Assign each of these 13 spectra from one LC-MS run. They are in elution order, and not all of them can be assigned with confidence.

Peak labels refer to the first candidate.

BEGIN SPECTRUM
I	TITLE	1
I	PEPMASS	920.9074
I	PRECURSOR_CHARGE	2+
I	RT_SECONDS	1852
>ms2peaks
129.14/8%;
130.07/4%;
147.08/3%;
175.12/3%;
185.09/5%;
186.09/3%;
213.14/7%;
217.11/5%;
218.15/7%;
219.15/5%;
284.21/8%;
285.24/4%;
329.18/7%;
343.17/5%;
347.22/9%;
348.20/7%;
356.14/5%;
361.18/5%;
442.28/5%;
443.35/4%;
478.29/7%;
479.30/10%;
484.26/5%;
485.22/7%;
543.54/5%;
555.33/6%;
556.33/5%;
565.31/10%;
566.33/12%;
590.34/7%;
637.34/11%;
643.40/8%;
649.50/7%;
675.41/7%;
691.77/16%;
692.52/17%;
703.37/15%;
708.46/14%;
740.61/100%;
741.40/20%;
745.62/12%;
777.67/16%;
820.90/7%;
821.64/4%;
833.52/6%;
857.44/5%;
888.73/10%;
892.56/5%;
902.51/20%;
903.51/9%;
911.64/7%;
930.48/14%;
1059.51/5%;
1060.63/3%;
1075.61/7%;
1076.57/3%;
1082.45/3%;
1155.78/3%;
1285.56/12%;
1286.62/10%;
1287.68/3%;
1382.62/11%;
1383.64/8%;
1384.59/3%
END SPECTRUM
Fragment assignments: y1 (175.12), b2 (217.11), b4-H2O (343.17), b4 (361.18), b6 (555.33), y11²⁺ (643.40), y12²⁺ (691.77), y13²⁺ (740.61), y7 (833.52), b9-H2O (892.56), precursor-H2O²⁺ (911.64), y8 (930.48), y9 (1059.51), y9 iso1 (1060.63), y11 (1285.56), y11 iso1 (1286.62), y12 (1382.62), y12 iso1 (1383.64)
Rank 1: SEGSPPPEEPEVTECPR isolated at M+1, firm, 99%
Explained intensity: 39% | Observed mass: 1839.800 Da (M+1 peak)

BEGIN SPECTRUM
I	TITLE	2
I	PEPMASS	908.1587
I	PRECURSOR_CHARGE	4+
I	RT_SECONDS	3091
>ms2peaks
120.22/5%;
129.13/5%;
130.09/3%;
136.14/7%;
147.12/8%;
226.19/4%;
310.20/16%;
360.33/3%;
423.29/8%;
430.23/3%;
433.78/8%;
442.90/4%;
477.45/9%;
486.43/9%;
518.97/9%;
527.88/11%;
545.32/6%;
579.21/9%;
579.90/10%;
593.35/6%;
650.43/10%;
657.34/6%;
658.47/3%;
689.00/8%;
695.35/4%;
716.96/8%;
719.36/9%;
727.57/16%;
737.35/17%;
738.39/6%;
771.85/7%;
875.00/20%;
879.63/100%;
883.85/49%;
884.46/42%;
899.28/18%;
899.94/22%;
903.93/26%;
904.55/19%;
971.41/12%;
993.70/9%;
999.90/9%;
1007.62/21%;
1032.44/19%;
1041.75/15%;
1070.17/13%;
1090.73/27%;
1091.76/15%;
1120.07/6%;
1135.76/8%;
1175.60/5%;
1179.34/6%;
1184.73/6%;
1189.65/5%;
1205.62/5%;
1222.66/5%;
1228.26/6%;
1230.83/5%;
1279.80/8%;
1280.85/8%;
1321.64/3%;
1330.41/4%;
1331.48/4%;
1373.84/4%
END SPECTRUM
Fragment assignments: imm F (120.22), imm Y (136.14), y1 (147.12), y2 (310.20), y3 (423.29), b4 (430.23), b8²⁺ (442.90), b9²⁺ (486.43), y9-H3PO4²⁺ (518.97), b10-H2O²⁺ (527.88), b5 (593.35), y5 (650.43), b14-H2O²⁺ (716.96), b7-H2O (719.36), y19³⁺ (727.57), b7 (737.35), b7 iso1 (738.39), precursor-H3PO4⁴⁺ (883.85), b8 (884.46), precursor-H2O⁴⁺ (903.93), b9 (971.41), b19²⁺ (1007.62), b29³⁺ (1032.44), b30³⁺ (1070.17), y19²⁺ (1090.73), b21²⁺ (1120.07), y21-H3PO4²⁺ (1135.76), y22-H3PO4²⁺ (1179.34), y21²⁺ (1184.73), y10 (1205.62), y11-H3PO4 (1222.66), y22²⁺ (1228.26), y23-H3PO4²⁺ (1230.83), y23²⁺ (1279.80), y24²⁺ (1330.41), b13-H2O (1331.48), y25²⁺ (1373.84)
Rank 1: RDSAYGSFSTCSSTPDHTLPKADASS[Phospho]TENILYK, tentative, 45% / RDSAYGSFSTCSSTPDHTLPKADAS[Phospho]STENILYK, speculative, 30% / RDSAYGSFSTCSSTPDHTLPKADASST[Phospho]ENILYK, speculative, 20%
Observed mass: 3628.606 Da

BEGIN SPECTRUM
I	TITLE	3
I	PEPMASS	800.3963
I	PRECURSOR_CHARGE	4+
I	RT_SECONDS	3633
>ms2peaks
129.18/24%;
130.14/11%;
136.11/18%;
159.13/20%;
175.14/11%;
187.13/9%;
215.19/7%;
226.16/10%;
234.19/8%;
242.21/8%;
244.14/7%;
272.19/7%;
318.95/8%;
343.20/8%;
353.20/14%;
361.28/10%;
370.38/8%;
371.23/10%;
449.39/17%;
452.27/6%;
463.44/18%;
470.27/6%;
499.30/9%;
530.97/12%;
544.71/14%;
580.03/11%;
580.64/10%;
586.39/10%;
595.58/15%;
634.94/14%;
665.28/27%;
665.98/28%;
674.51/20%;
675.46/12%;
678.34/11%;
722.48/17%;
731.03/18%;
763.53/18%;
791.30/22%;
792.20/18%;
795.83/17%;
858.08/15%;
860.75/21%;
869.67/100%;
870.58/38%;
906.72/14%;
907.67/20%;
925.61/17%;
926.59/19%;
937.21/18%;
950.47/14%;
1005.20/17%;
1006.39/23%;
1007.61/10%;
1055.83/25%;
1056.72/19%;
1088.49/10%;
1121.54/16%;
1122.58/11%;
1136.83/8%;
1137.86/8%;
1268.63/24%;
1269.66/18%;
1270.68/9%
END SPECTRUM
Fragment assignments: imm Y (136.11), imm W (159.13), b6²⁺ (318.95), b7²⁺ (370.38), y4 (449.39), b8²⁺ (463.44), b5 (499.30), b9²⁺ (544.71), y16³⁺ (580.03), y11²⁺ (634.94), b12²⁺ (674.51), y6 (678.34), b13²⁺ (731.03), y14²⁺ (763.53), y7 (791.30), precursor-H2O⁴⁺ (795.83), y16²⁺ (869.67), y19²⁺ (1005.20), y9 (1006.39), y20²⁺ (1055.83), b9 (1088.49), y10 (1121.54), y10 iso1 (1122.58), y21²⁺ (1136.83), y11 (1268.63), y11 iso1 (1269.66)
Rank 1: KGDVVHCWYTGTLPDGTVFDTNIQTSSKK isolated at M+1, good, 95%
Explained intensity: 48% | Observed mass: 3197.556 Da (M+1 peak)

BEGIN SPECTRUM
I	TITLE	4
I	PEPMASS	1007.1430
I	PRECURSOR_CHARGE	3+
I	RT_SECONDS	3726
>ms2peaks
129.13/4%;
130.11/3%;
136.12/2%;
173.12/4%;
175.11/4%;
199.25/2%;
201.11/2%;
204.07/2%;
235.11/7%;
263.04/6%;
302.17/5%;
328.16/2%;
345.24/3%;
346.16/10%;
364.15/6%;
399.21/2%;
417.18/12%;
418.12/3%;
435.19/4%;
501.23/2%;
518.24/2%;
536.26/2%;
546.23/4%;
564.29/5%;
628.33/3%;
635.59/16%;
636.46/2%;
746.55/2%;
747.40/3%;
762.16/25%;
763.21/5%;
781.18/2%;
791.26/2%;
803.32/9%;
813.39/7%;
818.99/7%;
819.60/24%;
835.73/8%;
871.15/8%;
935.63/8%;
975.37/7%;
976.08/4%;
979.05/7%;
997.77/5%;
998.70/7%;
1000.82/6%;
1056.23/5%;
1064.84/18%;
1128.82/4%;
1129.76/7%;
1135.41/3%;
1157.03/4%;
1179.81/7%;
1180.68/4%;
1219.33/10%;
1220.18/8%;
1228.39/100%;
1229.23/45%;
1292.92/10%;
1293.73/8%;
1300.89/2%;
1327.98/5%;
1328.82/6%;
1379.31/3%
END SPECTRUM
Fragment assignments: y3²⁺ (173.12), y1 (175.11), a2 (235.11), b2 (263.04), y3-NH3 (328.16), y3 (345.24), b3-H2O (346.16), b3 (364.15), b4-H2O (417.18), b4-H2O iso1 (418.12), b4 (435.19), b5-H2O (546.23), b5 (564.29), y12²⁺ (635.59), y15²⁺ or b7 (762.16), y16²⁺ (835.73), y17²⁺ (871.15), y18²⁺ (935.63), y19²⁺ (979.05), y21²⁺ (1064.84), y24-H2O²⁺ (1219.33), y24²⁺ (1228.39), y25²⁺ (1292.92)
Rank 1: DFTAEPTENGSEAFPGVPSPTRAEGEAVR isolated at M+1, good, 85% / DFTAEPTEN[Deamidated]GSEAFPGVPSPTRAEGEAVR, speculative, 10%
Explained intensity: 54% | Observed mass: 3018.407 Da (M+1 peak)

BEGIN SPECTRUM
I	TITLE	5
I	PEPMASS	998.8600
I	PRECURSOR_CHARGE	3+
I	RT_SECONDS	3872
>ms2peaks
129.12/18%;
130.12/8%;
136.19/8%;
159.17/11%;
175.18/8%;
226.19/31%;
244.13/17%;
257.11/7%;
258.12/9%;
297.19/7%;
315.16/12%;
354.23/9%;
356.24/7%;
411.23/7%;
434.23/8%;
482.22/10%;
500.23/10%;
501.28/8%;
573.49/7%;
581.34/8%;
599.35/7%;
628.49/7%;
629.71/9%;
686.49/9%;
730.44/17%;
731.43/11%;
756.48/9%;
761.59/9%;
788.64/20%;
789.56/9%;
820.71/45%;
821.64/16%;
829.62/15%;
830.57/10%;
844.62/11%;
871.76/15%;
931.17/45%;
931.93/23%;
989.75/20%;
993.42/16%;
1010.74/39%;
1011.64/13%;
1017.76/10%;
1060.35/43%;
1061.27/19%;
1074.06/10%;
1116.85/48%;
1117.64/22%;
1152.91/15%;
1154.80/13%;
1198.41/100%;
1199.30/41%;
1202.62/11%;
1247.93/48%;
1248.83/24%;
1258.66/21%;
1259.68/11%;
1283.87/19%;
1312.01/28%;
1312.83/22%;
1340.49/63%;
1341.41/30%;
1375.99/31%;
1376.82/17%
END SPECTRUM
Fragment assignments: y1-H2O (129.12), imm Y (136.19), b3-H2O (226.19), b3 (244.13), b4-H2O (297.19), b4 (315.16), b5-H2O (354.23), b6-H2O (411.23), b7-H2O (482.22), b7 (500.23), b8-H2O or y16³⁺ (581.34), b8 (599.35), y13²⁺ (686.49), y7-H2O (756.48), y16²⁺ (871.76), y18²⁺ (1010.74), y9 (1017.76), y19²⁺ (1060.35), y20²⁺ (1116.85), y21²⁺ (1198.41), y22²⁺ (1247.93), y12 (1258.66), y12 iso1 (1259.68), y24²⁺ (1312.01), y25²⁺ (1340.49), y26²⁺ (1375.99)
Rank 1: GSVAGGAVYLVYDQELLGPSDKSEAALRK isolated at M+1, good, 85%
Explained intensity: 50% | Observed mass: 2993.558 Da (M+1 peak)

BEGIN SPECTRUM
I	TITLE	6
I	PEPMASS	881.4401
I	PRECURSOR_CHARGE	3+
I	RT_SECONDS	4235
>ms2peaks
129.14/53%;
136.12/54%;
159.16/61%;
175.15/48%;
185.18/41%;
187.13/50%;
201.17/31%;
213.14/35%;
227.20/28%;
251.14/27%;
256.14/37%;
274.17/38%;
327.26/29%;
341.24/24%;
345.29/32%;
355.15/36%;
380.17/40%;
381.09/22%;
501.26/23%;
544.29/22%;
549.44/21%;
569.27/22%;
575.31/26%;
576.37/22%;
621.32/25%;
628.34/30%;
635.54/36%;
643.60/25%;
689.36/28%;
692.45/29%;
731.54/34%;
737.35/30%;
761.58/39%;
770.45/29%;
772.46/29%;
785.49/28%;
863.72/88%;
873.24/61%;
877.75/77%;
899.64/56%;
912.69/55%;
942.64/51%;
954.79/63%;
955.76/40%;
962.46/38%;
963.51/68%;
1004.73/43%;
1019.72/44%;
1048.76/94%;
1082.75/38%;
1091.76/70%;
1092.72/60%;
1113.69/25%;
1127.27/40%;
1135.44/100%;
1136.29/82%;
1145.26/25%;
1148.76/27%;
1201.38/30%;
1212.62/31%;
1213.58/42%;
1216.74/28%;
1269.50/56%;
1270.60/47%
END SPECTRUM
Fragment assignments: a2 (159.16), y1 (175.15), b2 (187.13), b3 (274.17), y5 (549.44), a8 (689.36), y17²⁺ (899.64), b19²⁺ (962.46), y9 (963.51), y20²⁺ (1048.76), y22²⁺ (1135.44), y11 (1213.58)
Rank 1: ADSVSSGLQAGDEVIHIN[Deamidated]EVALSSSR, speculative, 25% / ADSVSSGLQAGDEVIHINEVALSSSR isolated at M+1, speculative, 20% / ADSVSSGLQ[Deamidated]AGDEVIHINEVALSSSR, speculative, 20%
Observed mass: 2641.298 Da

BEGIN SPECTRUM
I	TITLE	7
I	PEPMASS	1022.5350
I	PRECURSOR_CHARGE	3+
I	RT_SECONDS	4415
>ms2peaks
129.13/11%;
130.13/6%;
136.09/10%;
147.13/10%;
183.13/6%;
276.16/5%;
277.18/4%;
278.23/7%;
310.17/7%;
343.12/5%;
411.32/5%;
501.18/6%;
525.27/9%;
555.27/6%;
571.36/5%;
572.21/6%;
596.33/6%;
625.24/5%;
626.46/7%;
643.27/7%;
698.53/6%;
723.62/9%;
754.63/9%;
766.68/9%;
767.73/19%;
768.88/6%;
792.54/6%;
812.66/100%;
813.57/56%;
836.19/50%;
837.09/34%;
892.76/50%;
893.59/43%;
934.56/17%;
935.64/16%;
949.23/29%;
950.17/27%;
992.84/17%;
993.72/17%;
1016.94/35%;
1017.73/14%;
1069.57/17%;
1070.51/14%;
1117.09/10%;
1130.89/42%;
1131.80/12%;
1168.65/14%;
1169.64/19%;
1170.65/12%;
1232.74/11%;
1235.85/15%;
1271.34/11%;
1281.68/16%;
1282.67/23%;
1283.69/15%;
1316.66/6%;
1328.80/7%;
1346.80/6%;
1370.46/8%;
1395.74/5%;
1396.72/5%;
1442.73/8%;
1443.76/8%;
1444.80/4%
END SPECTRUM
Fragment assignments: a1 or y1-H2O (129.13), imm Y (136.09), y1 (147.13), y2 (310.17), b3 (343.12), y3 (411.32), y4 (525.27), y5 (596.33), b6 (625.24), y14²⁺ (766.68), b13²⁺ (767.73), b14²⁺ (836.19), b15²⁺ (892.76), y9 (934.56), b16²⁺ (949.23), b17²⁺ (992.84), y11 (1168.65), b21-H2O²⁺ (1169.64), y12 (1281.68)
Rank 1: RGEGKPLEVFQYEHILSFGAPLANTYK isolated at M+1, fair, 65% / RGEGKPLEVFQ[Deamidated]YEHILSFGAPLANTYK, speculative, 15%
Observed mass: 3064.583 Da (M+1 peak)

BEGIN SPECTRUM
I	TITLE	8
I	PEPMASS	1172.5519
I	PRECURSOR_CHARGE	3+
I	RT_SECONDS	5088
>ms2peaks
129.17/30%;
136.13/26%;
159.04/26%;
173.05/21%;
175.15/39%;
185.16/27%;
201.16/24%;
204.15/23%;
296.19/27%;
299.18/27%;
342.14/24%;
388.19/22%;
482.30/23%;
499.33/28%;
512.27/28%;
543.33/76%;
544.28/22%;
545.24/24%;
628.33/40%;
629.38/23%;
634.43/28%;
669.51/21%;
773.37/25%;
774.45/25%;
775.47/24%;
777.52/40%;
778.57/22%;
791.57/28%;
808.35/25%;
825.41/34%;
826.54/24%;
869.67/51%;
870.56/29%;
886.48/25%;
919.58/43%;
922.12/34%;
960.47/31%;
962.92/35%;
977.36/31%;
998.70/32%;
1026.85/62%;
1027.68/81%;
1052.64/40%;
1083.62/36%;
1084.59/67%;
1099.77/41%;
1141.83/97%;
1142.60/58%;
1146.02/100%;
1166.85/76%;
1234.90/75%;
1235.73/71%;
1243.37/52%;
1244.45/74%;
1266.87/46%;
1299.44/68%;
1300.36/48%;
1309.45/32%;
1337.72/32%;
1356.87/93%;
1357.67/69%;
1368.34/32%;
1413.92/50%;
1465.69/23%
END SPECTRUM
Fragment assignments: imm W (159.04), a2 (173.05), y1 (175.15), b2 (201.16), b3-H2O (296.19), y3-NH3 (342.14), b5-NH3 (482.30), b5 (499.33), y5 (543.33), y5 iso1 (544.28), y12²⁺ (669.51), a8 (774.45), y14²⁺ (777.52), y16²⁺ (869.67), y18²⁺ (962.92), y20²⁺ (1026.85), b30³⁺ (1052.64), y22²⁺ (1141.83), y23²⁺ (1234.90), y11 (1266.87), y24²⁺ (1299.44), y12 (1337.72), y25²⁺ (1356.87)
Rank 1: LSLGQSCLDEWDDGASVALSEAHSQFSHPSLAR isolated at M+2, good, 90% / LSLGQSCLDEWDDGASVALSEAHSQ[Deamidated]FSHPSLAR isolated at M+1, speculative, 10%
Explained intensity: 38% | Observed mass: 3514.634 Da (M+2 peak)

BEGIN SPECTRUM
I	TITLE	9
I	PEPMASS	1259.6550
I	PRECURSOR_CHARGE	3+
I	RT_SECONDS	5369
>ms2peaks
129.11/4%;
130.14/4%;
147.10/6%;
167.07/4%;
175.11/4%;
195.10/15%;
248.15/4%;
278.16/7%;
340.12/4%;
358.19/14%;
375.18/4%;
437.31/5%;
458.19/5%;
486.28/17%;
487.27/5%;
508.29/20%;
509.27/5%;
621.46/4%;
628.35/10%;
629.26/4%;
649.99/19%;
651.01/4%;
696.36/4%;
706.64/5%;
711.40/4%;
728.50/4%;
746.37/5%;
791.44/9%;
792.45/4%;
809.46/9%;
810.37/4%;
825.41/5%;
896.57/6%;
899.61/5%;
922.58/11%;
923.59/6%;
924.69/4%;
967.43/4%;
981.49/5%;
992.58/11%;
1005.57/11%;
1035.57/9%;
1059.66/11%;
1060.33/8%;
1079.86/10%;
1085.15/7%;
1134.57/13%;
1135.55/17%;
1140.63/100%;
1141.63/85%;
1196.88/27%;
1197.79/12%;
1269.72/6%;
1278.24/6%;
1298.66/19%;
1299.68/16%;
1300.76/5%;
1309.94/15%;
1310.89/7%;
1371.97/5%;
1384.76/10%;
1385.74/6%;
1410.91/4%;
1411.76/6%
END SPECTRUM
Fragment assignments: y1-H2O (129.11), y1 (147.10), a2 (167.07), b2 (195.10), y2 (248.15), b3-H2O (340.12), b3 (358.19), b4 (486.28), b4 iso1 (487.27), y4 (508.29), y4 iso1 (509.27), y5 (621.46), y11²⁺ (649.99), b6 (696.36), y12²⁺ (706.64), b7-H2O (791.44), b7 (809.46), b7 iso1 (810.37), y7 (896.57), b8 (922.58), b8 iso1 (923.59), y8 (967.43), b9 (1035.57), y31³⁺ (1140.63), y22²⁺ (1196.88), b11 (1269.72), y11 (1298.66), y11 iso1 (1299.68), b12 (1384.76), b12 iso1 (1385.74), y12 (1411.76)
Rank 1: GHYQPLLLLYADPQGTPVSAQDLPPHAQFLPYTK isolated at M+1, fair, 75% / GHYQPLLLLYADPQGTPVSAQ[Deamidated]DLPPHAQFLPYTK, speculative, 10%
Observed mass: 3775.943 Da (M+1 peak)

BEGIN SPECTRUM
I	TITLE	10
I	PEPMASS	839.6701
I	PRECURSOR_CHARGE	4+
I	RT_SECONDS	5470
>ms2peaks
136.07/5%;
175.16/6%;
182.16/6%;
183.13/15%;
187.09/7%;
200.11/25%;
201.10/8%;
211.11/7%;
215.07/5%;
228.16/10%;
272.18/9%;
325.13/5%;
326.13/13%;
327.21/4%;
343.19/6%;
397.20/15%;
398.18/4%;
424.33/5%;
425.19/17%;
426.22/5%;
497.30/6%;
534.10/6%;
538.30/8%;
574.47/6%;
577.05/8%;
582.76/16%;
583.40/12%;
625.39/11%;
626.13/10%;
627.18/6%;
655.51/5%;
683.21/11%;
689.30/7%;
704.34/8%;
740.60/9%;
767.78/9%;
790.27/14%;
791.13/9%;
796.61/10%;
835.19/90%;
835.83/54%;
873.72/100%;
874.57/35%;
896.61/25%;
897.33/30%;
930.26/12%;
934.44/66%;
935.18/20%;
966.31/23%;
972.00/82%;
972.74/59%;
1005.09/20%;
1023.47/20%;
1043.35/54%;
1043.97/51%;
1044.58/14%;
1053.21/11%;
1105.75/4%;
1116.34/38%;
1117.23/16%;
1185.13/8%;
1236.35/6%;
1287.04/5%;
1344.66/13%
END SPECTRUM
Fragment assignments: y1 (175.16), a2 (200.11), b2-NH3 (211.11), b2 (228.16), b3-H2O (325.13), b3-NH3 (326.13), b3 (343.19), b4-H2O (424.33), b4-NH3 (425.19), b5-NH3 (538.30), y10²⁺ (625.39), b15-H2O²⁺ (796.61), precursor-H2O⁴⁺ (835.19), y15²⁺ (873.72), y25³⁺ (934.44), y17²⁺ (966.31), y18²⁺ (1023.47), y28³⁺ (1043.97), y20²⁺ (1116.34), y21²⁺ (1185.13), y23²⁺ (1287.04), y24²⁺ (1344.66)
Rank 1: QVDVLIDTCHGEDALPN[Deamidated]GLDVTFEVTELRR, good, 90%
Explained intensity: 45% | Observed mass: 3354.651 Da

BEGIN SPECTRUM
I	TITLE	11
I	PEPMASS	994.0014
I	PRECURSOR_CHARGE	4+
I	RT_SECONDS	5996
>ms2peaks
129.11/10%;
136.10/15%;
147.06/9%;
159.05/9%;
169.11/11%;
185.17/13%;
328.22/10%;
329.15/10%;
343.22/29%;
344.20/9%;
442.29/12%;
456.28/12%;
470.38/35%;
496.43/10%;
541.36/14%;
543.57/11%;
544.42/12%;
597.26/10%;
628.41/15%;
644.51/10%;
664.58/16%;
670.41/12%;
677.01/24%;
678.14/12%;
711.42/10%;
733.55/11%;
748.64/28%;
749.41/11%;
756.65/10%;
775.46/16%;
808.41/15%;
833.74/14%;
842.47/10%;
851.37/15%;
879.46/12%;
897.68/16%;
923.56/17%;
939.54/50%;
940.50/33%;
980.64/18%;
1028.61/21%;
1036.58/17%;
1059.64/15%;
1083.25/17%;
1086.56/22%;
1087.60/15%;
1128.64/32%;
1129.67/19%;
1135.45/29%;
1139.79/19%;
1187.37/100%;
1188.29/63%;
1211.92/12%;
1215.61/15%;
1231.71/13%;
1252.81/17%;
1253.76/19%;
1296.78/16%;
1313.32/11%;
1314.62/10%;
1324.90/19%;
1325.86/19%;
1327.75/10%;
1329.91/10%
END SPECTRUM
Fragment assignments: y1-H2O (129.11), y1 (147.06), a2 (185.17), b3 (328.22), y3 (343.22), b4 (442.29), y4 (456.28), y8²⁺ (470.38), b5 (541.36), b6 (670.41), y7 (842.47), b9 (923.56), y8 (939.54), y8 iso1 (940.50), b10 (1036.58), y9 (1086.56), y9 iso1 (1087.60), y20²⁺ (1187.37), y10 (1215.61), y21²⁺ (1252.81), y11 (1314.62), y23²⁺ (1324.90), b25²⁺ (1329.91)
Rank 1: LVDNVEGPVISSNGSMPLMFRGEEVVEFPQEELPVK isolated at M+1, fair, 80% / LVDNVEGPVISSN[Deamidated]GSMPLMFRGEEVVEFPQEELPVK, speculative, 15%
Observed mass: 3971.976 Da (M+1 peak)

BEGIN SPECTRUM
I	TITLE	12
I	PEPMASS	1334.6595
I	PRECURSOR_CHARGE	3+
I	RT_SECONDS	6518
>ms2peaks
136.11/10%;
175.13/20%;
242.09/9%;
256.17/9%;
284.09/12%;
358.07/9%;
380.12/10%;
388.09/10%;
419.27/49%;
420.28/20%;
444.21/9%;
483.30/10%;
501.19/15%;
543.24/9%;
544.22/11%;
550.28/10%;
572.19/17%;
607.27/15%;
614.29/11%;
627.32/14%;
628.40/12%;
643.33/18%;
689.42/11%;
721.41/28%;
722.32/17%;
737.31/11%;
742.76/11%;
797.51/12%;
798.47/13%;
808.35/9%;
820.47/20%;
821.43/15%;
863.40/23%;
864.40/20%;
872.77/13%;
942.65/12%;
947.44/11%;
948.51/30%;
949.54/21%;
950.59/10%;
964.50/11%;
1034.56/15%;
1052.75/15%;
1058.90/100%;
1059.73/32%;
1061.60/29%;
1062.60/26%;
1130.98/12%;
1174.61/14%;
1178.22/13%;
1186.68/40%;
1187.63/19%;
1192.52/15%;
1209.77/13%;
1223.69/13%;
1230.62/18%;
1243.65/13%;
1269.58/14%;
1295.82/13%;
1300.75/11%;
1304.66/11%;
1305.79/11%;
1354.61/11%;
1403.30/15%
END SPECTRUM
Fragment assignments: y1 (175.13), b3 (242.09), y3 (419.27), y4 (550.28), y5 (607.27), b7 (627.32), y6 (721.41), b9 (797.51), y7 (820.47), y8 (948.51), y8 iso1 (949.54), y9 (1061.60), y10 (1174.61)
Rank 1: LAGGNDVGIFVSGVQAGSPADGQGIQEGDEILQVNGMPFR isolated at M+2, tentative, 45% / LAGGNDVGIFVSGVQAGSPADGQGIQEGDEILQVN[Deamidated]GMPFR isolated at M+1, speculative, 35%
Observed mass: 4000.957 Da (M+2 peak)

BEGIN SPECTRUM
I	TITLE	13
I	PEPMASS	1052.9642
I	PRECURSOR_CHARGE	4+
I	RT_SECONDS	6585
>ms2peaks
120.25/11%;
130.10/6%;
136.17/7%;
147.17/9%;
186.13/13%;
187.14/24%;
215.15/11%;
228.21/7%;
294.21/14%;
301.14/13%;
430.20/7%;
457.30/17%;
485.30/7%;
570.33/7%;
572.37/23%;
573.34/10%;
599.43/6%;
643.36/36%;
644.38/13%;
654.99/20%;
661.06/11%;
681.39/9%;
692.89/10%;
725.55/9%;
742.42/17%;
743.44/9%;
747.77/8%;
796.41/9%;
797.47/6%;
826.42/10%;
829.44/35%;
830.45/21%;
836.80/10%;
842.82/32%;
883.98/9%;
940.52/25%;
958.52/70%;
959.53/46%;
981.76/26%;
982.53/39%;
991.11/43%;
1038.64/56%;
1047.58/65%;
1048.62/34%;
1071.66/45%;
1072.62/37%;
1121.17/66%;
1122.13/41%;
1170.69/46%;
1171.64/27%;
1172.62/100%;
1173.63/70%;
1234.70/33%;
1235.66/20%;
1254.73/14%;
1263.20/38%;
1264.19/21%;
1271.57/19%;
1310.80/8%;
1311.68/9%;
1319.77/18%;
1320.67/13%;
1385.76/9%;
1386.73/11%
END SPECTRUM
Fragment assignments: imm F (120.25), y1-NH3 (130.10), imm Y (136.17), y1 (147.17), y2 (294.21), b3 (301.14), y3 (457.30), y4 (572.37), y4 iso1 (573.34), y5 (643.36), y5 iso1 (644.38), b6 (681.39), y6 (742.42), y6 iso1 (743.44), b7 (796.41), b14²⁺ (826.42), y7 (829.44), y7 iso1 (830.45), b22³⁺ or y15²⁺ (842.82), y8-H2O or b16²⁺ (940.52), y8 (958.52), y8 iso1 (959.53), b17²⁺ (991.11), b18-H2O²⁺ (1038.64), b18²⁺ (1047.58), y9 (1071.66), y9 iso1 (1072.62), b19²⁺ (1121.17), b20²⁺ (1170.69), y10 (1172.62), y10 iso1 (1173.63), b21²⁺ (1234.70), y11-NH3 or b22-NH3²⁺ (1254.73), b22²⁺ (1263.20), y11 (1271.57), b23-H2O²⁺ (1310.80), b23²⁺ (1319.77), y12 (1385.76)
Rank 1: DQGSRHDSEQDNS[Phospho]DNNTIFVQGLGENVTIESVADYFK, speculative, 35% / DQGSRHDS[Phospho]EQDNSDNNTIFVQGLGENVTIESVADYFK, speculative, 30% / DQGS[Phospho]RHDSEQDNSDNNTIFVQGLGENVTIESVADYFK, speculative, 20% / DQGSRHDSEQDNSDNNT[Phospho]IFVQGLGENVTIESVADYFK, speculative, 10%
Observed mass: 4207.828 Da

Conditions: The origin of the sample is Mus musculus. The study examines the order of chromatin and transcription changes during X chromosome loss of activity, induced by doxycycline-driven Xist expression in female mouse embryonic stem cells. To find HDAC3 interaction partners, anti-FLAG immunoprecipitations from endogenously 3xFLAG-tagged HDAC3 cells were compared with untagged parental cells by label-free mass spectrometry, in five replicates each. The sample: strain: TX1072 female embryonic stem cell line or derived clone; material: embryonic stem cell nuclear extract; extract: anti-FLAG immunoprecipitation, on-bead digest. Enzymatic digestion was performed using trypsin. Recorded with HCD fragmentation (instrument: Orbitrap Fusion). MS2 resolution: low (0.5 m/z tolerance).